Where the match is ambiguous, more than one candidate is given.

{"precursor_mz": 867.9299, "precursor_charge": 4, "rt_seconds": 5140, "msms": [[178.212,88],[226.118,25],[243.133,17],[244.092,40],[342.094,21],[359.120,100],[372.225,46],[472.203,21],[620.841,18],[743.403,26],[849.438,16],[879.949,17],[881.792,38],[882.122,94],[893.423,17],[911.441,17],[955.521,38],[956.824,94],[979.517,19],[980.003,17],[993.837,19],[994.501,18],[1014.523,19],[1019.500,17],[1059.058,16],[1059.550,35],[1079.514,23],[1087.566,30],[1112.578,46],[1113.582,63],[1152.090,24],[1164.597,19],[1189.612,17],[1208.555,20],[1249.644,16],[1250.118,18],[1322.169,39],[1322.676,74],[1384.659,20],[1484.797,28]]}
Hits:
1. DQDLEPGAPSMGAK(+114.04)SLC(+57.02)IPFKPLC(+57.02)ELQPGAK (very likely, 90%)
Precursor error: +0.5 ppm
Share of listed intensity explained: 60%
Backbone bonds with an ion: 11 of 30
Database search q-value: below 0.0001
From protein: Bifunctional glutamate/proline--tRNA ligase (EPRS1, P07814)
Taxon: Homo sapiens
Observed mass: 3467.690 Da
Residues the ladder does not order: D1-Q2, P6-A8, S10-K14, S15-I18, P19-F20, P22-Q27, P28-K31
Fragment matches: int. QP (226.118), int. LE (243.133), b2+ (244.092), b3-NH3+ (342.094), b3+ (359.120), y4+ (372.225), b4+ (472.203), y11++ (620.841), y22+++ (849.438), y23+++ (881.792), y23+++ isotope (882.122), y26+++ (956.824), y17++ (979.517), y10+ (1112.578), y10+ isotope (1113.582), y23++ (1322.169), y23++ isotope (1322.676), y13+ (1484.797)

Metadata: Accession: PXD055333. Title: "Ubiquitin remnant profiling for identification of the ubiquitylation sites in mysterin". The origin of the sample is Homo sapiens. The sample: strain: HEK293T; material: cells; genotype: mysterin RING finger mutant (H4014N) overexpression; extract: K-ε-GG ubiquitin remnant peptide enrichment. Proteins were cut into peptides with trypsin. Instrument and fragmentation method: Orbitrap Fusion Lumos, HCD.